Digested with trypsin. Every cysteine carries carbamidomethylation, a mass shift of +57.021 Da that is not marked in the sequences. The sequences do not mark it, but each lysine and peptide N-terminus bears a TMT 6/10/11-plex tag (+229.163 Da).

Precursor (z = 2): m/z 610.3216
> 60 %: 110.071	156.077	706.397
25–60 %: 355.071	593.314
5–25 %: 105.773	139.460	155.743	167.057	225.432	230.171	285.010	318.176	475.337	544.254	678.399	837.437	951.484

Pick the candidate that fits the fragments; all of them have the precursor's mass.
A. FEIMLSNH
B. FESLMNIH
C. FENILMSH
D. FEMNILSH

Candidate B.

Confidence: 99%
Assigned peaks:
* 110.071 = immonium H
* 156.077 = y1
* 230.171 = intact tag
* 593.314 = b3
* 678.399 = a4
* 706.397 = b4
* 837.437 = b5
* 951.484 = b6